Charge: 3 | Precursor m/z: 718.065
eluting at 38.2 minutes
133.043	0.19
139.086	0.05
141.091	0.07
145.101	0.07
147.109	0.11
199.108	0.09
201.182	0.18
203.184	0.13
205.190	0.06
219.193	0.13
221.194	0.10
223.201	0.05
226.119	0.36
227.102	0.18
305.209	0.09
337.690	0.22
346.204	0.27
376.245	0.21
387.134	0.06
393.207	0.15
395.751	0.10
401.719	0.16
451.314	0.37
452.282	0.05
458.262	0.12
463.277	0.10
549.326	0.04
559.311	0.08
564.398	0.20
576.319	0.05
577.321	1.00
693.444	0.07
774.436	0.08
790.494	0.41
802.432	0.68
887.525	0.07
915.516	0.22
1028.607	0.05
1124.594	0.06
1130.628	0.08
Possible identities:
1. [iTRAQ8plex]-ASNPQILSSC[Carbamidomethyl]PEIK[iTRAQ8plex]	confident, 99%
Modified residues: an iTRAQ 8-plex tag on the N-terminus, carbamidomethylation on C10 and an iTRAQ 8-plex tag on K14
Chemical formula: C79[13C]14H158N24[15N]2O29S
Monoisotopic mass: 2151.1819 Da
Explained intensity: 70%
Protein: Pyridoxal phosphate homeostasis protein (PLPBP, A0A452FU89)
Residues: 77-90
Organism: Capra hircus
Peaks accounted for:
133.043	0.19 [imm(C(cam))]
139.086	0.05 [n/a]
141.091	0.07 [n/a]
145.101	0.07 [n/a]
147.109	0.11 [n/a]
199.108	0.09 [int PE-CO]
201.182	0.18 [n/a]
203.184	0.13 [n/a]
205.190	0.06 [n/a]
219.193	0.13 [n/a]
221.194	0.10 [n/a]
223.201	0.05 [n/a]
226.119	0.36 [int PQ]
227.102	0.18 [int PE]
305.209	0.09 [intact tag]
337.690	0.22 [n/a]
346.204	0.27 [n/a]
376.245	0.21 [b1]
387.134	0.06 [int C[Carbamidomethyl]PE]
393.207	0.15 [n/a]
395.751	0.10 [y4(2+)]
401.719	0.16 [n/a]
451.314	0.37 [y1]
452.282	0.05 [int PQIL]
458.262	0.12 [n/a]
463.277	0.10 [b2]
549.326	0.04 [a3]
559.311	0.08 [b3-H2O]
564.398	0.20 [y2]
576.319	0.05 [n/a]
577.321	1.00 [b3]
693.444	0.07 [y3]
774.436	0.08 [a5]
790.494	0.41 [y4]
802.432	0.68 [b5]
887.525	0.07 [a6]
915.516	0.22 [b6]
1028.607	0.05 [b7]
1124.594	0.06 [y7]
1130.628	0.08 [n/a]

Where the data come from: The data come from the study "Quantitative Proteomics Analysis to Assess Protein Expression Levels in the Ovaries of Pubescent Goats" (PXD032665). The sample was prepared from Capra hircus. The sample: strain: Anhui white goat; material: ovary; itraq mix: prepubertal and pubertal ovaries. For digestion, trypsin was used. Measurements were performed with Q Exactive HF as the instrument.